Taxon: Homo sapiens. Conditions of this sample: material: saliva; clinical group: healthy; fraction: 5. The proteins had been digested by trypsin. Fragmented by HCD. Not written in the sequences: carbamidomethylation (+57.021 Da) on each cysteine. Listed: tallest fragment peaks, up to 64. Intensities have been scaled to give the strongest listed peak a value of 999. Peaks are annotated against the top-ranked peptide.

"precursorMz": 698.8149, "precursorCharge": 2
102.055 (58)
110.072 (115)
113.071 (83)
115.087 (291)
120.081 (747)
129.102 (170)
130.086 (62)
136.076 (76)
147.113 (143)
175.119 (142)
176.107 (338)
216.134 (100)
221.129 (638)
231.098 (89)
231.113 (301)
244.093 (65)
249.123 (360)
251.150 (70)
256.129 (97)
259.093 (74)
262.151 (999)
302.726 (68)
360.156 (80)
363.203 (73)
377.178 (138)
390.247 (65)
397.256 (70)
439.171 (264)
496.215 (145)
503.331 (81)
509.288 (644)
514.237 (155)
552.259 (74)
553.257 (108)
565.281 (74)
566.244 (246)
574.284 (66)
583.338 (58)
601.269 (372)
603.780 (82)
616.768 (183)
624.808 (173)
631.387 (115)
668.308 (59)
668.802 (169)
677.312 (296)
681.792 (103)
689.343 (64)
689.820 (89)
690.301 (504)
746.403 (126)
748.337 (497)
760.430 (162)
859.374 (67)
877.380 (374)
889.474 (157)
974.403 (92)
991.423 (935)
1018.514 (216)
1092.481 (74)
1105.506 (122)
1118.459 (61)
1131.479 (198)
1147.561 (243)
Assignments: y1 +R (175.119), y2 +S (262.151), y3 +D (377.178), y4 +H (514.237), y5 +S (601.269), y6 +F (748.337), y7 +E (877.380), y8 +N (991.423), y8++ (496.215), b2 +FT (249.123), y7-H2O (859.374), y8-NH3 (974.403), y9-NH3 (1131.479), y9-NH3++ (566.244), y10-NH3++ (616.768), b2-H2O (231.113), b9-NH3 (1118.459), a2 (221.129), precursor-NH3++ (690.301), internal NE (244.093), immonium E (102.055), immonium H (110.072), immonium F (120.081)
Candidate: FTR(+0.98)NEFSHDSR - firm, 99%
Molecular formula: C59H85N19O21
Precursor mass error: -1.1 ppm
Share of listed intensity explained: 57%
Cleavages seen: 9 of 10
Protein: Ras-related protein Rab-25 (RAB25, P57735)
Organism: Homo sapiens
Residues the ladder does not order: F1-T2